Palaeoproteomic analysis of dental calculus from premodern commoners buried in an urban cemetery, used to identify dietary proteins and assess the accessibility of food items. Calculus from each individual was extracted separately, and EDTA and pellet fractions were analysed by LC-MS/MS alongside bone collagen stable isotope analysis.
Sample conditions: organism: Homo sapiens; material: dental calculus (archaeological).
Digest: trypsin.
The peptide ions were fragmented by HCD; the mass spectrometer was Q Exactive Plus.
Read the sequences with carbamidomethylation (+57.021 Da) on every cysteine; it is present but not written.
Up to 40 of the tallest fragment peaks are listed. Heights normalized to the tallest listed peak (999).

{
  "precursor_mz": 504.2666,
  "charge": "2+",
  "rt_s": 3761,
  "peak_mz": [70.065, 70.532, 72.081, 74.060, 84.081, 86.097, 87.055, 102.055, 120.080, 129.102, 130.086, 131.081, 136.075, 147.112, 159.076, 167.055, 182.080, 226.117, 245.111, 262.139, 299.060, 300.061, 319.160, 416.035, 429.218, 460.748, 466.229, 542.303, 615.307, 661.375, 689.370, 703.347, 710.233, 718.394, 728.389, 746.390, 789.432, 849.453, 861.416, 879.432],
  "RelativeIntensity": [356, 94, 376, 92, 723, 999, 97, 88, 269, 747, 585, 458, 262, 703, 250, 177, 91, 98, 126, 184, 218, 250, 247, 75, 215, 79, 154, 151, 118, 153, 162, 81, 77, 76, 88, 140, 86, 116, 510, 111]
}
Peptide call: SANRLFGDK [99%]
Modified residues: none
Formula: C43H70N14O14
Precursor mass error: -0.9 ppm
Residues the ladder does not order: N3-R4
What each peak is: y1 (147.112) | y2 (262.139) | y3 (319.160) | y4 (466.229) | y7 (849.453) | y8++ (460.748) | b2 (159.076) | b4 (429.218) | b5 (542.303) | b6 (689.370) | b7 (746.390) | b8 (861.416) | y1-H2O (129.102) | y1-NH3 (130.086) | y2-NH3 (245.111) | a2 (131.081) | a6 (661.375) | a7 (718.394) | immonium K-NH3 (84.081) | immonium L/I (86.097) | immonium N (87.055) | immonium F (120.080)